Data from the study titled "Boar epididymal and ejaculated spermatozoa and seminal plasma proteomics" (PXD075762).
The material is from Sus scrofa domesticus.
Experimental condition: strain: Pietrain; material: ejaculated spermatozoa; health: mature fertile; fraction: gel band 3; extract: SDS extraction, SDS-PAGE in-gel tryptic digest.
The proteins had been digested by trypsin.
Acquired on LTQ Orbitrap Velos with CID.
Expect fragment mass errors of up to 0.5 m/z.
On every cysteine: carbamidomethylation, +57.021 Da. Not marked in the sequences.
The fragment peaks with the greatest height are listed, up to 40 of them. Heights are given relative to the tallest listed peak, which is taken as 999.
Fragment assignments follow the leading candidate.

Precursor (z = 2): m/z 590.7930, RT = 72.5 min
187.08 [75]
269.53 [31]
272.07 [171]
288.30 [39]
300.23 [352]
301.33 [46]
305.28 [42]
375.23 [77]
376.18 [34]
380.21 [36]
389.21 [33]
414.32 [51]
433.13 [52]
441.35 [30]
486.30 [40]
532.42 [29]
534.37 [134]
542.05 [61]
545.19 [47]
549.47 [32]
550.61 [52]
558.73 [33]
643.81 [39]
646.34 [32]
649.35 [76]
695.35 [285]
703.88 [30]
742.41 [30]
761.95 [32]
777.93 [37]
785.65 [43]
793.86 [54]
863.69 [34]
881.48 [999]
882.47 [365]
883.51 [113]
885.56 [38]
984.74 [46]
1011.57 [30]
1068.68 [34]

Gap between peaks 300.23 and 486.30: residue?
The separation is 186.07, consistent with tryptophan (W) at residue mass 186.08.

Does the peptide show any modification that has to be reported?
The answer is no.

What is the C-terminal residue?
Residue: lysine (K).

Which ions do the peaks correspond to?
272.07  a2
288.30  y3-NH3
300.23  b2
305.28  y3
441.35  y8++
486.30  b3
534.37  y9++
695.35  y7
881.48  y8
882.47  y8 isotope

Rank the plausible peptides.
LWWDGFASAK
Assignment confidence: firm, 99%